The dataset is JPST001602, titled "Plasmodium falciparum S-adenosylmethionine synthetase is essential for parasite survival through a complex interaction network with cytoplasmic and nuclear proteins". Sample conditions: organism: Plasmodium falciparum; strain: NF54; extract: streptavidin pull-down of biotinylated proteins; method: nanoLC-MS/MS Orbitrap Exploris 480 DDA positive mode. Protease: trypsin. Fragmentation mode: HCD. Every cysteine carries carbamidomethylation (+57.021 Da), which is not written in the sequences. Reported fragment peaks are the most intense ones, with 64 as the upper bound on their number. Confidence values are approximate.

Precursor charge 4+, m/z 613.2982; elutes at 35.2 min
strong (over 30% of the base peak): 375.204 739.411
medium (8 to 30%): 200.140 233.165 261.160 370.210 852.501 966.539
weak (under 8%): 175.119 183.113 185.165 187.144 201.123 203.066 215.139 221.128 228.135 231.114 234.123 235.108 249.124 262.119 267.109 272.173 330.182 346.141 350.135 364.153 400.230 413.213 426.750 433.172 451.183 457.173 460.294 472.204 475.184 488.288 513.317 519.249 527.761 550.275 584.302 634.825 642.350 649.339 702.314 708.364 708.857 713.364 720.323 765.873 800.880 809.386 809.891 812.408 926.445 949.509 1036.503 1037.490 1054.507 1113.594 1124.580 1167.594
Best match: NIEDFTISDFTIQNYVHHEK, probability 99%
PTMs: none; Formula: C110H160N28O36; Calculated monoisotopic mass: 2449.1550 Da; Mass error: +3.5 ppm; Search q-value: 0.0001; Measured neutral mass: 2449.164 Da; Stretches of unproven order: N1-I2, E3-D4, F5-T6, H18-K20
Fragment ions:
a2+: 200.140
b2+: 228.135
internal DFT-H2O: 346.141
internal SDF: 350.135
internal DFT: 364.153
y3+: 413.213
internal SDFT: 451.183
b4+: 472.204
y8-NH3++: 519.249
y8++: 527.761
y4+: 550.275
y9++: 584.302
y10++: 634.825
y5+: 649.339
b6-H2O+: 702.314
y11++: 708.364
b6+: 720.323
y12++: 765.873
y13-NH3++: 800.880
y13++: 809.386
y13++ 13C: 809.891
y6+: 812.408
y7+: 926.445
y8-H2O+: 1036.503
y8-NH3+: 1037.490
y8+: 1054.507
y9+: 1167.594
Likely also present: LFNLPEIQPR [z=2] - y1+ 175.119, b2+ 261.160, y2+ 272.173, b3+ 375.204, y3+ 400.230, b4+ 488.288, y4+ 513.317, y6+ 739.411, y7+ 852.501, y8+ 966.539